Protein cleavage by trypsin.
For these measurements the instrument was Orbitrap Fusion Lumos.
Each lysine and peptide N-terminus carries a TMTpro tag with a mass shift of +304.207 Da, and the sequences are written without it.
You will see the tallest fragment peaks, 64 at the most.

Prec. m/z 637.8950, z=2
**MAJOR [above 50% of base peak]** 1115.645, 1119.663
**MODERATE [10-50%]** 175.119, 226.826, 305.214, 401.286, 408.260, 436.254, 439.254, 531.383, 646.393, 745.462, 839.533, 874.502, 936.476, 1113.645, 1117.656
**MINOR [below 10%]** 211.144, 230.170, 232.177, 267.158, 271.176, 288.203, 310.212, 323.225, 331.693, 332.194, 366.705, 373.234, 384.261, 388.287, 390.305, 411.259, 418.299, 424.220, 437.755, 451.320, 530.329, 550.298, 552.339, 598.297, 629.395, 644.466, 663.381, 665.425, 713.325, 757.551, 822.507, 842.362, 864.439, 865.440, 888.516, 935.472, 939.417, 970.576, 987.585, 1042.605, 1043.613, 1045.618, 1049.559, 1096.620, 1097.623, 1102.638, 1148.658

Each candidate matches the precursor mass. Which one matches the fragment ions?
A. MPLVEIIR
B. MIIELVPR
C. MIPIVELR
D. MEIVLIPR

A
The counts of b and y ions that match are 11 for A, 3 for B, 7 for C and 3 for D.

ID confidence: 0.99
Assignments: 175.119 (y1); 288.203 (y2); 401.286 (y3); 530.329 (y4); 629.395 (y5); 839.533 (y7); 436.254 (b1); 646.393 (b3); 745.462 (b4); 874.502 (b5); 987.585 (b6); 271.176 (y2-NH3); 384.261 (y3-NH3); 822.507 (y7-NH3); 408.260 (a1); 310.212 (PLV internal); 439.254 (PLVE internal); 552.339 (PLVEI internal); 665.425 (PLVEII internal); 305.214 (tag ion)